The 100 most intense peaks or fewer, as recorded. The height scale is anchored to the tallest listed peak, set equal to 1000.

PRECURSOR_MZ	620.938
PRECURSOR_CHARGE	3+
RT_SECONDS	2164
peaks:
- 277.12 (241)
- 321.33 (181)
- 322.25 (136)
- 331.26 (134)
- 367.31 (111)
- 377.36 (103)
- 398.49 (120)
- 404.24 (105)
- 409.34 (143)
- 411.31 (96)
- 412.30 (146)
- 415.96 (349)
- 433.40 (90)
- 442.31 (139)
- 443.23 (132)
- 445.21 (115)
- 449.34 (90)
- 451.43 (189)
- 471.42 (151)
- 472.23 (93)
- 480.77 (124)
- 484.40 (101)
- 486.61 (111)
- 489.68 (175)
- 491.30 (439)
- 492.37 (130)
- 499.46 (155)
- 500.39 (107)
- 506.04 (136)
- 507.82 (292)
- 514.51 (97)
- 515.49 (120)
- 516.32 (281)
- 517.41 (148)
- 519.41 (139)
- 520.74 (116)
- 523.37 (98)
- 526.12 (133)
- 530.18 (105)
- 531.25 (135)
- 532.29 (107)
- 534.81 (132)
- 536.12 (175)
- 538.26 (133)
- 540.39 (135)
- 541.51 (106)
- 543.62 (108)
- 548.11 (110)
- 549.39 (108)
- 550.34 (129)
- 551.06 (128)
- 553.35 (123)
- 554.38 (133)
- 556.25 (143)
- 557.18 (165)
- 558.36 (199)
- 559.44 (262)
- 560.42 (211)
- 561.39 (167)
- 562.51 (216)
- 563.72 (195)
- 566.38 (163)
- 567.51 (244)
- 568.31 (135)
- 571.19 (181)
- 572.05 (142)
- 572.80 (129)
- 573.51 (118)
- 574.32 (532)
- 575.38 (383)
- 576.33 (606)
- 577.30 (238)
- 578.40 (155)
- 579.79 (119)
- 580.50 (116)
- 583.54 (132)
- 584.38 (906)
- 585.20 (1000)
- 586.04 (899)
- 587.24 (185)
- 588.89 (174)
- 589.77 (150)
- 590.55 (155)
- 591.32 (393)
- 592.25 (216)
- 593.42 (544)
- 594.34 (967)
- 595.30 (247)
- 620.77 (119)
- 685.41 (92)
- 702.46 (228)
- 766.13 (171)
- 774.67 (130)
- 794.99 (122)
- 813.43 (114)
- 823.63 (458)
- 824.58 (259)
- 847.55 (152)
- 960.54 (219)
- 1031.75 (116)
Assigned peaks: [(331.26, "y3"), (480.77, "b9++"), (516.32, "b5 or b10++"), (574.32, "y4"), (580.50, "b11++"), (702.46, "y5"), (766.13, "b13++"), (847.55, "b8"), (960.54, "b9")]
Ranking: {"VDATEESDLAQQY[+79.9663]GVR": 0.90}
Modified residues: phosphorylation on Y13 | Formula: C74H118N21O33P | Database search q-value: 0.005 | Source protein: Protein disulfide-isomerase (P4HB, P07237) | Precursor neutral mass: 1859.792 Da | Order taken from the database: V1-D8, A10-Q11, G14-R16

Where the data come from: Organism(s): Homo sapiens. Experimental condition: strain: HEK293 SHP2 knockout; material: cells; genotype: wild-type SHP2; treatment: EGF; extract: global, PT66 phosphotyrosine antibody and PolyMAC enrichment. The digestion used trypsin. Acquired on LTQ Orbitrap Velos with CID. Fragment masses are of low resolution, good to about 0.5 m/z.